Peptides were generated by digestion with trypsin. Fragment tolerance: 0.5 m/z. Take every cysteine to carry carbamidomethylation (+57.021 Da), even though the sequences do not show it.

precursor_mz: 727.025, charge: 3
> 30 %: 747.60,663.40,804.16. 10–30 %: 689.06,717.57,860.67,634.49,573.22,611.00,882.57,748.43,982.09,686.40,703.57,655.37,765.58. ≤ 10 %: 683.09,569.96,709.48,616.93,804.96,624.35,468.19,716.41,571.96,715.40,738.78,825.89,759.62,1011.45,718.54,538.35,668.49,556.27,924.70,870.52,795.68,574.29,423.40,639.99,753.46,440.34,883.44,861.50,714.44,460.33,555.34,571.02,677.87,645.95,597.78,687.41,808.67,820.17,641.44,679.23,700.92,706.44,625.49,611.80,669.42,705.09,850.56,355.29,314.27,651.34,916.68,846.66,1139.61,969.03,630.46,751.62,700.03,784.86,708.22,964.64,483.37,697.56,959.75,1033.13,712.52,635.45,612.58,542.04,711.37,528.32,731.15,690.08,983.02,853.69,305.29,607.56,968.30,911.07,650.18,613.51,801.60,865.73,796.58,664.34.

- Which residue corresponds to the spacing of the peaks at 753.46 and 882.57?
  With a residue mass of 129.04, glutamate (E) matches the gap of 129.11.

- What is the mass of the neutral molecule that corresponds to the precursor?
  (m/z − 1.00728) × 3 = 2178.053 Da.

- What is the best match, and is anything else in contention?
  DTDQLIPEKKEEENSTFR
Chance of being right: 0.99

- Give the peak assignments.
  y(5)	624.35
y(6)	753.46
y(7)	882.57
y(8)	1011.45
y(9)	1139.61
y(10) 2+	634.49
y(12) 2+	747.60
y(13) 2+	804.16
y(14) 2+	860.67
y(15) 3+	616.93
y(16) 2+	982.09
y(16) 3+	655.37
y(17) 3+	689.06
b(5)	573.22
b(6)	686.40
b(17)-H2O 3+ or b(17)-NH3 3+	663.40
b(5) 13C	574.29
y(5) 13C	625.49
b(6) 13C	687.41
y(7) 13C	883.44